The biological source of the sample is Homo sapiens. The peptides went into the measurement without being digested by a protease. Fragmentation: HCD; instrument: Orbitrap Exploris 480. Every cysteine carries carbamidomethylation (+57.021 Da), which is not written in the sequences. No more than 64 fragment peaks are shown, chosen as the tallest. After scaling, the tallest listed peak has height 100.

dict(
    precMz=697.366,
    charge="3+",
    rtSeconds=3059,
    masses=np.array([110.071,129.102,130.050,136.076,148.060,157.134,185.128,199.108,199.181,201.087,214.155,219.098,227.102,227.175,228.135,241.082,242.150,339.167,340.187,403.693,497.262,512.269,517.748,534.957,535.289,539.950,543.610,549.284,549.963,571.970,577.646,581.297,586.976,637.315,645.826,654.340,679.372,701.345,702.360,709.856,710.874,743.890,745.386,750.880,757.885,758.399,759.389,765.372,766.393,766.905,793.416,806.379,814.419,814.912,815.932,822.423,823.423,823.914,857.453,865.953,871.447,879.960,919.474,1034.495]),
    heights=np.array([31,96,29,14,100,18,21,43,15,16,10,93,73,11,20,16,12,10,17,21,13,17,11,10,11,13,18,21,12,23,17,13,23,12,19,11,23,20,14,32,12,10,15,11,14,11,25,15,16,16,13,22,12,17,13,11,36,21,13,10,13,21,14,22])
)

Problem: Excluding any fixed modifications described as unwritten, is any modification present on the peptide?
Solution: No modification to report.

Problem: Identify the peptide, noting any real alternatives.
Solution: PEINTNHLDKQQVQLLAE
Estimated confidence: 99%

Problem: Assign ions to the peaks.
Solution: immonium H = 110.071, y1-H2O = 130.050, y1 = 148.060, internal LA-CO = 157.134, internal LA = 185.128, a2 = 199.108, internal LL-CO = 199.181, y2-H2O = 201.087, internal QL-CO = 214.155, y2 = 219.098, b2 = 227.102, internal LL = 227.175, internal IN = 228.135, internal QL = 242.150, b3 = 340.187, b7(2+) = 403.693, b9(2+) = 517.748, b11-NH3(2+) = 637.315, b11(2+) = 645.826, b12-NH3(2+) = 701.345, b12(2+) = 709.856, b13-NH3(2+) = 750.880, b13(2+) = 759.389, b7 = 806.379, b14-H2O(2+) = 814.419, b14-NH3(2+) = 814.912, b14(2+) = 823.423, b15-NH3(2+) = 871.447, b15(2+) = 879.960, b9 = 1034.495

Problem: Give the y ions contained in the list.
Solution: y1 and y2.

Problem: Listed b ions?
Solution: b2, b3, b7, b9, b11, b12, b13, b14 and b15.